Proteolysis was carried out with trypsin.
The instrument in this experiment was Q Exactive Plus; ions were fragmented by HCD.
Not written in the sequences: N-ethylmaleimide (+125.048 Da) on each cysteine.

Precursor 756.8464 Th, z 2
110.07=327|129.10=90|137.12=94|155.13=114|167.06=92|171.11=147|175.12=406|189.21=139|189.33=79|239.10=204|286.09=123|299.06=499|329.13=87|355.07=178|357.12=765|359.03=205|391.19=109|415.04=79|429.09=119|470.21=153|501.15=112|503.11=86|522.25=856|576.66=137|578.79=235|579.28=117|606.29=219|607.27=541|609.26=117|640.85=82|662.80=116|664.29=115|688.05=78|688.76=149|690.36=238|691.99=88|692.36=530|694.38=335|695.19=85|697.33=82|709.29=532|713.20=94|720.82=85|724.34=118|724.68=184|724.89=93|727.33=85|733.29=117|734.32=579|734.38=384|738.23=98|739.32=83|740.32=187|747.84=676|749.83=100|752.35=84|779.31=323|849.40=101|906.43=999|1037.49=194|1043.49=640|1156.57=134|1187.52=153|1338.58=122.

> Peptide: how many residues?
Its length is 13 residues.

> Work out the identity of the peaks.
y1 +R (175.12), y3 +SE (391.19), y5 +SQ (606.29), y6 +K (734.38), y7 +D (849.40), y8 +G (906.43), y9 +H (1043.49), y9²⁺ (522.25), y10 +I (1156.57), y10²⁺ (578.79), b2 +CG (286.09), b3 +A (357.12), b4 +I (470.21), b5 +H (607.27), b6 +G (664.29), b7 +D (779.31), b12 (1338.58), a3 (329.13), a5 (579.28), p-H2O²⁺ (747.84), immonium H (110.07)

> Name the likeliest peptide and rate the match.
CGAIHGDKSQSER
Certainty: 0.99

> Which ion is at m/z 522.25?
m/z 522.25, ion y9²⁺, the last 9 residues (HGDKSQSER), charge 2+.

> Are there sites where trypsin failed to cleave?
Missed after K8; count 1.

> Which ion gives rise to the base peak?
The ion at m/z 906.43 is y8, corresponding to the last 8 residues (GDKSQSER), charge 1+.